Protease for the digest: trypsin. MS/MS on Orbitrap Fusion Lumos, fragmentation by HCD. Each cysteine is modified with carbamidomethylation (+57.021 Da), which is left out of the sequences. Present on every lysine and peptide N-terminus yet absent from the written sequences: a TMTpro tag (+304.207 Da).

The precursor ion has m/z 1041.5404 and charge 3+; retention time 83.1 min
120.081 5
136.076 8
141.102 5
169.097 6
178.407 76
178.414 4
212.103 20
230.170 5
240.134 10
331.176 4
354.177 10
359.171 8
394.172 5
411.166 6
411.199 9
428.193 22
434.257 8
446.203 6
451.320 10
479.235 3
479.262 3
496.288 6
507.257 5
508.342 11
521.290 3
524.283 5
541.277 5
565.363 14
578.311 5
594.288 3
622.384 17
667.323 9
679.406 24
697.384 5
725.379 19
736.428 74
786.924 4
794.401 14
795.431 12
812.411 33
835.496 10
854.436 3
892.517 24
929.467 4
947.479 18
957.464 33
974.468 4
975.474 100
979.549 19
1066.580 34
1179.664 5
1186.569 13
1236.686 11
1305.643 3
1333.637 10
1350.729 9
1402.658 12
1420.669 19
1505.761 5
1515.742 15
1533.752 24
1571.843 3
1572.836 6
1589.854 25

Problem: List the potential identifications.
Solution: ESGFSYPNFSLPAANGLSSGVGGGGGK 0.99

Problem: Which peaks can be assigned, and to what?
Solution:
975.474,b6
736.428,y6
1066.580,y10
957.464,b6-H2O
812.411,b5
1589.854,y16
892.517,y8
679.406,y5
1533.752,b11
212.103,PN internal
979.549,y9
725.379,b4
1420.669,b10
947.479,a6
622.384,y4
1515.742,b11-H2O
565.363,y3
794.401,b5-H2O
1186.569,b8
1402.658,b10-H2O
795.431,y16++
508.342,y2
1236.686,y12
835.496,y7
1333.637,b9
451.320,y1
240.134,PAA internal
354.177,PAAN internal
411.199,PAANG internal
1350.729,y13
136.076,immonium Y
434.257,b1
359.171,PNF internal
446.203,PNFS internal
1572.836,y16-NH3
169.097,PA internal
524.283,PAANGL internal
578.311,b3
1179.664,y11
120.081,immonium F
1505.761,a11
141.102,PA-CO internal
697.384,a4
786.924,y16-NH3++
521.290,b2
1305.643,a9
1571.843,y16-H2O

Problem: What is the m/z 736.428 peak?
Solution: Peak at m/z 736.428, assigned y6: the last 6 residues (GGGGGK), charge 1+.

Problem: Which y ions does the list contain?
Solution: y1, y2, y3, y4, y5, y6, y7, y8, y9, y10, y11, y12, y13 and y16.

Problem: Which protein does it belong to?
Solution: Nuclear pore complex protein Nup153 (NUP153, P49790), residues 422 to 448.

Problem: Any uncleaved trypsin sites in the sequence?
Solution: It has none.